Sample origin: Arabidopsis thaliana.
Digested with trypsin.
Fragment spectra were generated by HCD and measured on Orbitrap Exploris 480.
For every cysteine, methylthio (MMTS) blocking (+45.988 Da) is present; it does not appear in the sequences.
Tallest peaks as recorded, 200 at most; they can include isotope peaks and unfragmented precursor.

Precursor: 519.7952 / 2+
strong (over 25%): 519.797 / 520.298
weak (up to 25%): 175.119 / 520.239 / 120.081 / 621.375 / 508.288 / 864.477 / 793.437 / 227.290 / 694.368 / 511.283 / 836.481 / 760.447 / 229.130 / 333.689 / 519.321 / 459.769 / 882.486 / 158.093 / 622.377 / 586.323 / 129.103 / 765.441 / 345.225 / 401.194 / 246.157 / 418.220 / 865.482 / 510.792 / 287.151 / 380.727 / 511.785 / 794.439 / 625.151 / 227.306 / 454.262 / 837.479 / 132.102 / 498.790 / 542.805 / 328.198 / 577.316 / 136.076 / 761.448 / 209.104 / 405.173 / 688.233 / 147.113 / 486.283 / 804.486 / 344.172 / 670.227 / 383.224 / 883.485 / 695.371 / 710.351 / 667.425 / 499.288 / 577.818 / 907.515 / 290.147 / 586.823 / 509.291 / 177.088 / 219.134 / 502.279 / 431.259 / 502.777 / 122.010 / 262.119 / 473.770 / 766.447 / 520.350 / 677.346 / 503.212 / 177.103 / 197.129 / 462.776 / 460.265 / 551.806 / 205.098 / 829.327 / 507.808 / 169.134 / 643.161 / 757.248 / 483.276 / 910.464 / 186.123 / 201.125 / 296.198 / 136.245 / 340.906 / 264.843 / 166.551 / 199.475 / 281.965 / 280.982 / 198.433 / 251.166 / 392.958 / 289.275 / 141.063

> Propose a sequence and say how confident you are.
GGFRLYVAR
Probability: 0.99

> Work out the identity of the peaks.
120.08 immonium F
136.08 immonium Y
158.09 y1-NH3
175.12 y1
177.10 internal-GF-CO
205.10 internal-GF
229.13 y2-NH3
246.16 y2
262.12 b3
328.20 y3-NH3
345.23 y3
380.73 y6-NH3²⁺
401.19 b4-NH3
418.22 b4
454.26 y7-NH3²⁺
462.78 y7²⁺
508.29 y4
509.29 y4+i
510.79 prec-H2O²⁺
511.28 prec-NH3²⁺
511.79 prec-NH3²⁺+i
519.80 prec²⁺
520.30 prec²⁺+i
621.38 y5
622.38 y5+i
677.35 b6-NH3
694.37 b6
695.37 b6+i
760.45 y6-NH3
761.45 y6-NH3+i
765.44 a7
766.45 a7+i
793.44 b7
794.44 b7+i
836.48 a8
837.48 a8+i
864.48 b8
865.48 b8+i
907.52 y7-NH3

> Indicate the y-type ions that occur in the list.
y1, y2, y3, y4, y5 and y7.

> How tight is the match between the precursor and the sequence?
The m/z should be 519.7958 in theory, so the error is -1.2 ppm.

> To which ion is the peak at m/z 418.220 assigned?
m/z 418.220 = b4; the first 4 residues (GGFR), charge 1+.